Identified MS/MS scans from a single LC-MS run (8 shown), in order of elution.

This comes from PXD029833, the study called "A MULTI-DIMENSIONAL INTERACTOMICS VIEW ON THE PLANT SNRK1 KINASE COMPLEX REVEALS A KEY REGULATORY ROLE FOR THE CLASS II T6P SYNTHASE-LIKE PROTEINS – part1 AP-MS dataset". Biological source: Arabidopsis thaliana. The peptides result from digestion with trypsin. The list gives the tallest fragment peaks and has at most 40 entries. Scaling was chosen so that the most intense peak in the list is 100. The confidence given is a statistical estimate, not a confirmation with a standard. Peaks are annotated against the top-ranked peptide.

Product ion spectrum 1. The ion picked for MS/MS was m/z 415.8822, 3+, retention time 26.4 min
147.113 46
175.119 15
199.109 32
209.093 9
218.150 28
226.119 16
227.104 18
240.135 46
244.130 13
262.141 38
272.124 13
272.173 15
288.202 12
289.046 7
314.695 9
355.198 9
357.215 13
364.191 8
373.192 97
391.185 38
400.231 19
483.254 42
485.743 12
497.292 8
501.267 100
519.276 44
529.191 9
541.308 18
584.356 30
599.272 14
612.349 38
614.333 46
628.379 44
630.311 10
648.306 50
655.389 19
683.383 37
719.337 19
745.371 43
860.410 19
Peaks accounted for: {"147.113": "y1", "262.141": "y2", "391.185": "y3", "519.276": "y4", "745.371": "y6", "373.192": "y6++", "860.410": "y7", "501.267": "b5", "364.191": "b7++", "244.130": "y2-H2O", "630.311": "y5-H2O", "485.743": "y8-H2O++", "240.135": "b3-H2O", "483.254": "b5-H2O", "199.109": "internal PE-CO", "209.093": "internal PE-H2O", "227.104": "internal PE", "355.198": "internal PEK", "357.215": "internal IKD", "599.272": "internal PEKED"}
Call: GSIKDPEKEDK
Est. probability: 99%
Mods: none
Formula: C52H88N14O21
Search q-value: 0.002
Observed mass: 1244.625 Da

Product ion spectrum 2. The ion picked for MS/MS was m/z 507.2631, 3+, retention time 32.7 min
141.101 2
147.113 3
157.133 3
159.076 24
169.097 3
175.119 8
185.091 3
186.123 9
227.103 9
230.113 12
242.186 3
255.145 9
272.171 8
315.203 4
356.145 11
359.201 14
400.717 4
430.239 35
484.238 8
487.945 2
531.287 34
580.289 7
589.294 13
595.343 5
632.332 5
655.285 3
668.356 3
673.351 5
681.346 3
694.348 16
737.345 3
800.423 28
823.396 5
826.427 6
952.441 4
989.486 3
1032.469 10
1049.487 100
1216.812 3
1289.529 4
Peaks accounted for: {"175.119": "y1", "272.171": "y2", "359.201": "y3", "430.239": "y4", "531.287": "y5", "694.348": "y6", "823.396": "y7", "952.441": "y8", "1049.487": "y9", "589.294": "y10++", "681.346": "y12++", "159.076": "b2", "230.113": "b3", "826.427": "b8", "989.486": "b9", "255.145": "y2-NH3", "1032.469": "y9-NH3", "580.289": "y10-H2O++", "185.091": "internal SP", "227.103": "internal PE", "242.186": "internal IK", "356.145": "internal PEE", "484.238": "internal KPEE"}
Call: SAAIKPEEYTASPR
Est. probability: 99%
Mods: none
Formula: C66H106N18O23
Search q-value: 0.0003
Observed mass: 1518.767 Da

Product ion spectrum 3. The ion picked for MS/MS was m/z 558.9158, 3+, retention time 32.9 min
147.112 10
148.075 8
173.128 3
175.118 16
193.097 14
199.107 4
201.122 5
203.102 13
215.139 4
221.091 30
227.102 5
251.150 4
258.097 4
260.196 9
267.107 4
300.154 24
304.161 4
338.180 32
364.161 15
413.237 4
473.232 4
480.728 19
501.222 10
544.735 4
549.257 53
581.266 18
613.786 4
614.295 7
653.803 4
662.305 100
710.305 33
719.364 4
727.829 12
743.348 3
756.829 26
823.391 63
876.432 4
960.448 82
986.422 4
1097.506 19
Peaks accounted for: {"175.118": "y1", "338.180": "y2", "581.266": "y4", "710.305": "y5", "823.391": "y6", "960.448": "y7", "480.728": "y7++", "1097.506": "y8", "549.257": "y8++", "662.305": "y10++", "727.829": "y11++", "221.091": "b2", "193.097": "a2", "199.107": "internal PE-CO", "227.102": "internal PE", "251.150": "internal HL", "267.107": "internal EH", "364.161": "internal PEH", "743.348": "internal PEHHLE"}
Call: YGMPEHHLENEYR
Est. probability: 99%
Mods: none
Formula: C73H103N21O23S
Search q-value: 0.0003
Observed mass: 1673.726 Da

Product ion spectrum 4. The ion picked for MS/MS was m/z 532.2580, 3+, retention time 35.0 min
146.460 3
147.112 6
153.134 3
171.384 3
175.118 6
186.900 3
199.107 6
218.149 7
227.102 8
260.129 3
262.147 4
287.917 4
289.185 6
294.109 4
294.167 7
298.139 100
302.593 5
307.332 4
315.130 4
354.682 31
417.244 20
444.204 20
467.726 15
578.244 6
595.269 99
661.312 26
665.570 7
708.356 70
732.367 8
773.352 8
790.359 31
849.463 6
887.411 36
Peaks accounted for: {"147.112": "y1", "218.149": "y2", "289.185": "y3", "417.244": "y5", "661.312": "y7", "790.359": "y8", "887.411": "y9", "444.204": "y9++", "294.167": "b2", "595.269": "b4", "298.139": "b4++", "708.356": "b5", "354.682": "b5++", "467.726": "b7++", "578.244": "b4-NH3", "199.107": "internal PE-CO", "227.102": "internal PE", "315.130": "internal DGAA"}
Call: HRWDLPEEDGAAAK
Est. probability: 99%
Mods: none
Formula: C69H103N21O23
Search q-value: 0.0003
Observed mass: 1593.752 Da

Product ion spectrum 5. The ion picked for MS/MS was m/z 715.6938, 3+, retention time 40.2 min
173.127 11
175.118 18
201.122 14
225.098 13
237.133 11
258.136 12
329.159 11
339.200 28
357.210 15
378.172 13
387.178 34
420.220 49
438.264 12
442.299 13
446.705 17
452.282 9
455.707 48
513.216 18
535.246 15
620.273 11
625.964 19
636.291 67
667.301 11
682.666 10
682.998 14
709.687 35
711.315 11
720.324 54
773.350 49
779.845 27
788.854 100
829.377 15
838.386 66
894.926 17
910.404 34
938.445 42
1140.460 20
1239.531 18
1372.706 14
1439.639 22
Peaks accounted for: {"175.118": "y1", "420.220": "y4", "535.246": "y5", "636.291": "y6", "773.350": "y7", "387.178": "y7++", "910.404": "y8", "455.707": "y8++", "513.216": "y9++", "1140.460": "y10", "1239.531": "y11", "620.273": "y11++", "1439.639": "y13", "720.324": "y13++", "788.854": "y14++", "838.386": "y15++", "894.926": "y16++", "938.445": "y17++", "625.964": "y17+++", "682.666": "y19+++", "357.210": "b4", "1372.706": "b13", "378.172": "y7-H2O++", "446.705": "y8-H2O++", "711.315": "y13-H2O++", "779.845": "y14-H2O++", "829.377": "y15-H2O++", "339.200": "b4-H2O", "452.282": "b5-H2O", "709.687": "prec-H2O+++", "173.127": "internal LS-CO", "201.122": "internal LS", "225.098": "internal HS", "237.133": "internal VH", "682.998": "y19+++ iso1"}
Call: VGLSIVHSLVDDHHTDSSAR
Est. probability: 99%
Mods: none
Formula: C90H145N29O32
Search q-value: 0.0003
Observed mass: 2144.060 Da

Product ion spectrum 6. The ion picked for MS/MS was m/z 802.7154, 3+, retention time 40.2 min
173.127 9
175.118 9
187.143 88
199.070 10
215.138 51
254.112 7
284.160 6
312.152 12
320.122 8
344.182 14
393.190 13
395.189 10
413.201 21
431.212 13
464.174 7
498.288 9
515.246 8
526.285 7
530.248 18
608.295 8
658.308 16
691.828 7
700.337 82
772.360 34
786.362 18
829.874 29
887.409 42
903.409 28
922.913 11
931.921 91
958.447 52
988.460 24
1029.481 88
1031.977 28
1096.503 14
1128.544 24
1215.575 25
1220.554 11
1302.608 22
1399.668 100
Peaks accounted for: {"175.118": "y1", "393.190": "y3", "530.248": "y4", "658.308": "y5", "786.362": "y6", "887.409": "y7", "958.447": "y8", "1029.481": "y9", "515.246": "y9++", "1128.544": "y10", "1215.575": "y11", "608.295": "y11++", "1302.608": "y12", "1399.668": "y13", "700.337": "y13++", "772.360": "y15++", "829.874": "y16++", "903.409": "y17++", "931.921": "y18++", "988.460": "y19++", "1031.977": "y20++", "1096.503": "y21++", "215.138": "b2", "344.182": "b3", "431.212": "b4", "691.828": "y13-NH3++", "922.913": "y18-H2O++", "413.201": "b4-H2O", "526.285": "b5-H2O", "187.143": "a2", "320.122": "internal GFD"}
Call: TLESLGFDGSPSSVAATQQHSMR
Est. probability: 99%
Mods: none
Formula: C100H160N30O37S
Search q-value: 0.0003
Observed mass: 2405.124 Da

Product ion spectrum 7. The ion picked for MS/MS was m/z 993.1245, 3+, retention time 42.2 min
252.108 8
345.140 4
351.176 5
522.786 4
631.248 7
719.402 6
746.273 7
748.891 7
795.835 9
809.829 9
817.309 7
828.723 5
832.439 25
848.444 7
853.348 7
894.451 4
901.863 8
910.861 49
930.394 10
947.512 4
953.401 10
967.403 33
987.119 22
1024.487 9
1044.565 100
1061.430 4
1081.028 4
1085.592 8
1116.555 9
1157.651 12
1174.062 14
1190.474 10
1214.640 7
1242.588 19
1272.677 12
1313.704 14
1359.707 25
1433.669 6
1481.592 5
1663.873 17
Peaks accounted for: {"719.402": "y7", "848.444": "y8", "947.512": "y9", "1044.565": "y10", "522.786": "y10++", "1157.651": "y11", "1272.677": "y12", "1359.707": "y13", "748.891": "y14++", "894.451": "y17++", "1024.487": "y19++", "1081.028": "y20++", "1116.555": "y21++", "1174.062": "y22++", "1242.588": "y23++", "631.248": "b6", "746.273": "b7", "817.309": "b8", "930.394": "b9", "1061.430": "b10", "1190.474": "b11", "1481.592": "b14", "809.829": "b15++", "853.348": "b16++", "910.861": "b17++", "967.403": "b18++", "345.140": "b4-H2O", "901.863": "b17-H2O++", "987.119": "prec-H2O+++"}
Call: SSTSMHDALMEFSGHSDIPVEVTTAATR
Est. probability: 99%
Mods: none
Formula: C124H197N35O46S2
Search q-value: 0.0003
Observed mass: 2976.352 Da

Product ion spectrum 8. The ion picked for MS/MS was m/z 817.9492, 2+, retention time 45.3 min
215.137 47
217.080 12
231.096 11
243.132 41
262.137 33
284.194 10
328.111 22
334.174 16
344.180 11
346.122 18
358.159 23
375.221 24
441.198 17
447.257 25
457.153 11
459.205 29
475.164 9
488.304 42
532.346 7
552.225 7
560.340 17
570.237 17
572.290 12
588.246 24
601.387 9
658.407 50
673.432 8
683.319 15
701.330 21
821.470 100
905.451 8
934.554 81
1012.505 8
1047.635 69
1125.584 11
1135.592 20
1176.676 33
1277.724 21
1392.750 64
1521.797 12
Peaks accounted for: {"262.137": "y2", "375.221": "y3", "488.304": "y4", "601.387": "y5", "658.407": "y6", "821.470": "y7", "934.554": "y8", "1047.635": "y9", "1176.676": "y10", "1277.724": "y11", "1392.750": "y12", "1521.797": "y13", "243.132": "b2", "358.159": "b3", "459.205": "b4", "588.246": "b5", "701.330": "b6", "441.198": "b4-H2O", "570.237": "b5-H2O", "683.319": "b6-H2O", "215.137": "a2", "217.080": "internal DT", "231.096": "internal TE", "284.194": "internal GIL", "328.111": "internal EDT-H2O", "334.174": "internal IYG", "344.180": "internal TEL", "346.122": "internal EDT", "447.257": "internal LIYG", "475.164": "internal EDTE"}
Call: LEDTELIYGILIDK
Est. probability: 99%
Mods: none
Formula: C75H123N15O25
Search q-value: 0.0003
Observed mass: 1633.884 Da